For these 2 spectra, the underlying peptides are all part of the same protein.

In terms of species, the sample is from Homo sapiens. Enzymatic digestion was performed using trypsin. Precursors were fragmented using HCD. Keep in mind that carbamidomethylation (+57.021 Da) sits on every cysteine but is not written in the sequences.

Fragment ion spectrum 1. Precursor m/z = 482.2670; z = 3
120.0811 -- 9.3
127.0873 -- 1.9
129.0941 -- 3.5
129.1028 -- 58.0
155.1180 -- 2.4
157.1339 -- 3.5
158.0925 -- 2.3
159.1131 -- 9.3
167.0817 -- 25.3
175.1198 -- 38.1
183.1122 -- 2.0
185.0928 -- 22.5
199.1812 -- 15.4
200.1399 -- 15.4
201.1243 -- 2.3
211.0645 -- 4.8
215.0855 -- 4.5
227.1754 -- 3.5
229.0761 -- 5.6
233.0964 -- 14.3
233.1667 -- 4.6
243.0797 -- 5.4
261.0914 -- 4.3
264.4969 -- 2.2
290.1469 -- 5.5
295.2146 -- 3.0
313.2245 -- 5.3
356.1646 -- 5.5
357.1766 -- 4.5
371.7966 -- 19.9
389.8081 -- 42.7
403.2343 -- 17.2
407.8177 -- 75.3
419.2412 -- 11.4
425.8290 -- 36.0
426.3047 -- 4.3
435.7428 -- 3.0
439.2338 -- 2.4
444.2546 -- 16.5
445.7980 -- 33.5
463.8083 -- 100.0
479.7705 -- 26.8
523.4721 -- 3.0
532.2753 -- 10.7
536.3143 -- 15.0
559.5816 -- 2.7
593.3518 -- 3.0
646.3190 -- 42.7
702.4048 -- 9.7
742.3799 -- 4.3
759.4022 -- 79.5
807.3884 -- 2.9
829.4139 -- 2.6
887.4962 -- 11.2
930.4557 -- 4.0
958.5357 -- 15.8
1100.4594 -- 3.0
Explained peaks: y1 at 175.1198, y2 at 290.1469, y3 at 403.2343, y4 at 532.2753, y5 at 646.3190, y6 at 759.4022, y7 at 887.4962, y7 2+ at 444.2546, y8 at 958.5357, y8 2+ at 479.7705, y9 2+ at 536.3143, b2 at 261.0914, y1-NH3 at 158.0925, y6-NH3 at 742.3799, y7-NH3 2+ at 435.7428, b2-H2O at 243.0797, b3-H2O at 356.1646, a2 at 233.0964, internal-LAK at 313.2245, internal-LNE at 357.1766
Best candidate: EMLLAKLNEIDR
Probability correct: 99%

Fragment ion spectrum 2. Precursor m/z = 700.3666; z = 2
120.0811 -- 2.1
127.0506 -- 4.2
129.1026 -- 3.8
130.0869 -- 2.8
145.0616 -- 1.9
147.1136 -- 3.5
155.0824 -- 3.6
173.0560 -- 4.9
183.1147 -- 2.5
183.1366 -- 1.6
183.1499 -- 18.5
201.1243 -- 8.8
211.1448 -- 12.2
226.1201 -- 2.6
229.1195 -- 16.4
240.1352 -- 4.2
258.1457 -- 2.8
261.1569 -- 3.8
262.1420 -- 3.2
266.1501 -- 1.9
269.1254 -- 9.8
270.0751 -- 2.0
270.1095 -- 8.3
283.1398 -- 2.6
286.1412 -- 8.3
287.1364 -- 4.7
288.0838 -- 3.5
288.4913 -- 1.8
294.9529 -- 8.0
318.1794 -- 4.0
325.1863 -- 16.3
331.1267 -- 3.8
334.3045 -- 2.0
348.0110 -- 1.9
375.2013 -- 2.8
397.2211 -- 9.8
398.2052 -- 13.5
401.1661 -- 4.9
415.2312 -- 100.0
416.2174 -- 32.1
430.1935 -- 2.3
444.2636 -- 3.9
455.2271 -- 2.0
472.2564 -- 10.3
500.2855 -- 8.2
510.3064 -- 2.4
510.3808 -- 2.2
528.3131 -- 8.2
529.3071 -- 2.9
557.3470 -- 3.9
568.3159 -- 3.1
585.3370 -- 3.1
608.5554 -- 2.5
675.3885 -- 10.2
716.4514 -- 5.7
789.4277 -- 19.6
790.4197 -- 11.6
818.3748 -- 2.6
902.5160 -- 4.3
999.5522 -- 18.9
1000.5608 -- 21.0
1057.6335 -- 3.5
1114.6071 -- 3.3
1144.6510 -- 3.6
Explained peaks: y1 at 147.1136, y2 at 261.1569, y3 at 318.1794, y4 at 415.2312, y5 at 528.3131, y6 at 675.3885, y7 at 789.4277, y8 at 902.5160, y9 at 999.5522, y9 2+ at 500.2855, y10 at 1114.6071, b2 at 173.0560, b3 at 286.1412, b4 at 401.1661, y1-H2O at 129.1026, y1-NH3 at 130.0869, y4-H2O at 397.2211, y4-NH3 at 398.2052, a2 at 145.0616, a3 at 258.1457, internal-PG at 155.0824, internal-PL-CO at 183.1499, internal-DI-CO at 201.1243, internal-PL at 211.1448, internal-DI at 229.1195, internal-PGN at 269.1254, internal-PLN at 325.1863, internal-LNF at 375.2013, internal-PLNF at 472.2564, Imm-F at 120.0811, y9 isotope at 1000.5608
Best candidate: GDIDPLNFLPGNK
Probability correct: 99%

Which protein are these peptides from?
Lebercilin (LCA5, Q86VQ0).

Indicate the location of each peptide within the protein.
EMLLAKLNEIDR (465-476), GDIDPLNFLPGNK (632-644).

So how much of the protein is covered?
4% (25 of 697 residues).